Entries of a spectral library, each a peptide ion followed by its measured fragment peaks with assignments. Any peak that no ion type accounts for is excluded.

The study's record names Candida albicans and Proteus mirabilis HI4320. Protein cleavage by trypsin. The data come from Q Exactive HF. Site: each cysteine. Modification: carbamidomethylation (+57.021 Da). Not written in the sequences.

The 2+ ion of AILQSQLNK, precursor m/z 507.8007
m/z 129.103 | RelativeIntensity 100.0 | assignment y1-18
m/z 130.087 | RelativeIntensity 31.9 | assignment y1-17
m/z 147.113 | RelativeIntensity 38.9 | assignment y1
m/z 157.134 | RelativeIntensity 97.1 | assignment a2
m/z 185.129 | RelativeIntensity 31.5 | assignment b2
m/z 244.129 | RelativeIntensity 14.5 | assignment y2-17
m/z 261.156 | RelativeIntensity 59.9 | assignment y2
m/z 329.185 | RelativeIntensity 10.6 | assignment int. LQS
m/z 374.240 | RelativeIntensity 14.7 | assignment y3
m/z 589.330 | RelativeIntensity 27.8 | assignment y5
m/z 700.366 | RelativeIntensity 17.3 | assignment y6-17
m/z 717.388 | RelativeIntensity 9.1 | assignment y6
m/z 830.475 | RelativeIntensity 18.6 | assignment y7
Confidence in the match: secure

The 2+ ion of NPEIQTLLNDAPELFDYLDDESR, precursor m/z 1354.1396
m/z 175.119 | RelativeIntensity 14.8 | assignment y1
m/z 184.108 | RelativeIntensity 6.7 | assignment a2
m/z 195.076 | RelativeIntensity 35.0 | assignment b2-17
m/z 197.128 | RelativeIntensity 9.1 | assignment int. TL-18
m/z 199.108 | RelativeIntensity 7.4 | assignment int. PE-28
m/z 212.103 | RelativeIntensity 100.0 | assignment b2
m/z 215.139 | RelativeIntensity 8.3 | assignment int. TL
m/z 227.102 | RelativeIntensity 37.5 | assignment int. PE
m/z 230.114 | RelativeIntensity 7.6 | assignment int. QT
m/z 242.150 | RelativeIntensity 9.6 | assignment int. IQ
m/z 262.151 | RelativeIntensity 35.2 | assignment y2
m/z 323.135 | RelativeIntensity 16.9 | assignment b3-18
m/z 324.118 | RelativeIntensity 38.5 | assignment b3-17
m/z 325.186 | RelativeIntensity 12.8 | assignment int. IQT-18
m/z 340.187 | RelativeIntensity 29.6 | assignment int. PEI
m/z 341.145 | RelativeIntensity 85.9 | assignment b3
m/z 343.198 | RelativeIntensity 11.9 | assignment int. IQT
m/z 391.193 | RelativeIntensity 55.4 | assignment y3
m/z 426.233 | RelativeIntensity 8.3 | assignment a4
m/z 436.220 | RelativeIntensity 10.6 | assignment b4-18
m/z 437.203 | RelativeIntensity 19.8 | assignment b4-17
m/z 454.228 | RelativeIntensity 39.6 | assignment b4
m/z 468.245 | RelativeIntensity 26.2 | assignment int. PEIQ
m/z 506.220 | RelativeIntensity 62.1 | assignment y4
m/z 565.263 | RelativeIntensity 8.7 | assignment b5-17
m/z 569.291 | RelativeIntensity 5.8 | assignment int. PEIQT
m/z 582.288 | RelativeIntensity 13.7 | assignment b5
m/z 602.281 | RelativeIntensity 5.5 | assignment int. PELFD
m/z 621.245 | RelativeIntensity 16.2 | assignment y5
m/z 665.322 | RelativeIntensity 19.3 | assignment b6-18
m/z 683.335 | RelativeIntensity 15.8 | assignment b6
m/z 734.328 | RelativeIntensity 13.9 | assignment y6
m/z 778.414 | RelativeIntensity 10.5 | assignment b7-18
m/z 796.424 | RelativeIntensity 8.1 | assignment b7
m/z 897.395 | RelativeIntensity 67.1 | assignment y7
m/z 1012.420 | RelativeIntensity 16.0 | assignment y8
m/z 1159.484 | RelativeIntensity 12.8 | assignment y9
m/z 1498.672 | RelativeIntensity 45.4 | assignment y12
m/z 1569.706 | RelativeIntensity 40.4 | assignment y13
m/z 1684.732 | RelativeIntensity 12.9 | assignment y14
m/z 1798.788 | RelativeIntensity 18.0 | assignment y15
m/z 1911.872 | RelativeIntensity 17.5 | assignment y16
m/z 2024.933 | RelativeIntensity 7.4 | assignment y17
Confidence in the match: secure

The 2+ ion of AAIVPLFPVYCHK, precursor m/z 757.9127
m/z 120.081 | RelativeIntensity 38.3 | assignment imm(F)
m/z 129.103 | RelativeIntensity 31.0 | assignment y1-18
m/z 130.086 | RelativeIntensity 14.5 | assignment y1-17
m/z 136.076 | RelativeIntensity 46.1 | assignment imm(Y)
m/z 143.082 | RelativeIntensity 13.9 | assignment b2
m/z 147.113 | RelativeIntensity 25.5 | assignment y1
m/z 183.149 | RelativeIntensity 51.8 | assignment int. PL-28
m/z 211.144 | RelativeIntensity 84.3 | assignment int. PL
m/z 256.166 | RelativeIntensity 100.0 | assignment b3
m/z 266.163 | RelativeIntensity 10.9 | assignment y2-18
m/z 284.170 | RelativeIntensity 15.4 | assignment y2
m/z 298.095 | RelativeIntensity 15.3 | assignment int. CH
m/z 355.237 | RelativeIntensity 13.8 | assignment b4
m/z 358.211 | RelativeIntensity 31.0 | assignment int. PLF
m/z 444.203 | RelativeIntensity 21.8 | assignment y3
m/z 607.266 | RelativeIntensity 30.8 | assignment y4
m/z 657.284 | RelativeIntensity 15.0 | assignment int. PVYCH
m/z 803.385 | RelativeIntensity 81.2 | assignment y6
m/z 950.454 | RelativeIntensity 23.4 | assignment y7
m/z 1160.588 | RelativeIntensity 30.2 | assignment y9
Confidence in the match: secure